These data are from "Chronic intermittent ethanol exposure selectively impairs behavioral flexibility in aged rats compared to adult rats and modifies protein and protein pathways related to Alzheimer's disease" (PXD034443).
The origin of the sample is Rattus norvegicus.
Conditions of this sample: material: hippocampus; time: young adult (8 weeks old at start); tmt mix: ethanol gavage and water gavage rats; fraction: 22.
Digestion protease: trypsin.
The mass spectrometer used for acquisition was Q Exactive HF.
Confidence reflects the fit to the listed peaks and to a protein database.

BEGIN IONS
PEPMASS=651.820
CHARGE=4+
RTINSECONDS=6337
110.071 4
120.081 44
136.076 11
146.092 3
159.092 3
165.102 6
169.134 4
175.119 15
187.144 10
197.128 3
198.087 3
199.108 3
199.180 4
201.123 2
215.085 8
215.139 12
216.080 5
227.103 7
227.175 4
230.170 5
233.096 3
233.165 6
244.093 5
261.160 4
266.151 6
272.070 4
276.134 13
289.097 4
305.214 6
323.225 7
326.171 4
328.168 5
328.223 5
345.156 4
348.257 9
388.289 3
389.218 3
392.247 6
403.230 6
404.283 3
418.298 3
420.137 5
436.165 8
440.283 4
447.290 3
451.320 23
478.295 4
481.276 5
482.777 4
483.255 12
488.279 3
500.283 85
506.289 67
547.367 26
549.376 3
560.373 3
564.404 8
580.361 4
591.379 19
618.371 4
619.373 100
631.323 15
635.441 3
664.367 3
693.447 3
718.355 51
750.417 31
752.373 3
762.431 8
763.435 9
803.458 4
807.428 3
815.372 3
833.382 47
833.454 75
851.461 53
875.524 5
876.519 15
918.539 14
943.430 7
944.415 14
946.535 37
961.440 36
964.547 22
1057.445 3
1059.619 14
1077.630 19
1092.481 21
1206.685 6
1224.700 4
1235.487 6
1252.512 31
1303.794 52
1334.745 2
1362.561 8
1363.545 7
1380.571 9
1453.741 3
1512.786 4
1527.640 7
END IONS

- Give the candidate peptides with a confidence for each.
  (tmtpro)-SNIMTLLFQC(cam)MQDSMPEVR - 99%

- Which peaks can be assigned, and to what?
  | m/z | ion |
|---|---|
| 120.081 | immonium F |
| 175.119 | y1+ |
| 187.144 | internal-TL-CO |
| 197.128 | internal-TL-H2O |
| 199.108 | internal-PE-CO |
| 199.180 | internal-LL-CO |
| 215.085 | internal-MT-H2O |
| 215.139 | internal-TL |
| 227.103 | internal-PE |
| 227.175 | internal-LL |
| 233.096 | internal-MT |
| 233.165 | internal-LF-CO |
| 244.093 | internal-QD |
| 261.160 | internal-LF |
| 276.134 | internal-FQ |
| 289.097 | internal-QC(cam) |
| 305.214 | intact tag |
| 326.171 | internal-PEV |
| 328.223 | internal-TLL |
| 389.218 | internal-LFQ |
| 392.247 | b1+ |
| 403.230 | y3+ |
| 420.137 | internal-QC(cam)M |
| 436.165 | internal-FQC(cam) |
| 478.295 | a2+ |
| 483.255 | y4-NH3+ |
| 488.279 | b2-H2O+ |
| 500.283 | y4+ |
| 506.289 | b2+ |
| 591.379 | a3+ |
| 619.373 | b3+ |
| 631.323 | y5+ |
| 718.355 | y6+ |
| 750.417 | b4+ |
| 815.372 | y7-H2O+ |
| 833.382 | y7+ |
| 833.454 | b5-H2O+ |
| 851.461 | b5+ |
| 943.430 | y8-H2O+ |
| 944.415 | y8-NH3+ |
| 946.535 | b6-H2O+ |
| 961.440 | y8+ |
| 964.547 | b6+ |
| 1059.619 | b7-H2O+ |
| 1077.630 | b7+ |
| 1092.481 | y9+ |
| 1206.685 | b8-H2O+ |
| 1224.700 | b8+ |
| 1235.487 | y10-NH3+ |
| 1252.512 | y10+ |
| 1334.745 | b9-H2O+ |
| 1362.561 | y11-H2O+ |
| 1363.545 | y11-NH3+ |
| 1380.571 | y11+ |
| 1512.786 | b10+ |
| 1527.640 | y12+ |

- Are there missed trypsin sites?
  No.